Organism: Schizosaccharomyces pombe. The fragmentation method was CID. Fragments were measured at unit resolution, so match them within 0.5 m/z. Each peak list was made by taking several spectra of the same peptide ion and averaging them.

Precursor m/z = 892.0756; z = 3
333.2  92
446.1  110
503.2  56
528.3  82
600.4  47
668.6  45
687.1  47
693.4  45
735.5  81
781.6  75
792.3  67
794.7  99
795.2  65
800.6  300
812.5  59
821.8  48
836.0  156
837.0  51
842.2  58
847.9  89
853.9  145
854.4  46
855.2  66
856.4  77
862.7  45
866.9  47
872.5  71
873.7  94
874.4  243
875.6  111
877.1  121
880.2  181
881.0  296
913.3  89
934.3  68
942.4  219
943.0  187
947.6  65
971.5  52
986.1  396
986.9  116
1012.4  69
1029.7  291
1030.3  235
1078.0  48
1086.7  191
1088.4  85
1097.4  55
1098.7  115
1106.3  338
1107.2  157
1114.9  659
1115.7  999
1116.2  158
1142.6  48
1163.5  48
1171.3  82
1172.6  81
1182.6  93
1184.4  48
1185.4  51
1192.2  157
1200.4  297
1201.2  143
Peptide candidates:
1) DC[Carbamidomethyl]GLGNSSVNSNGIDSALTNAVSEHR - 0.99
Elemental formula: C105H172N36O44S
Calculated monoisotopic mass: 2673.2049 Da
Share of listed intensity explained: 42%
Bonds covered: 15 of 25
From protein: TATA-binding protein-associated factor mot1 (mot1, O43065)
Location: 1713-1738
Protein's organism: Schizosaccharomyces pombe
Ions assigned: 1114.9 (y22++), 986.1 (y19++), 1106.3 (y22-H2O++), 800.6 (y24+++), 1200.4 (y24++), 1029.7 (y20++), 942.4 (y18++), 1086.7 (y21++), 836.0 (y16++), 853.9 (y25+++), 446.1 (b4), 333.2 (b3), 913.3 (y8), 528.3 (y4), 735.5 (y14++), 792.3 (y15++), 812.5 (y7), 503.2 (b5), 1097.4 (y10)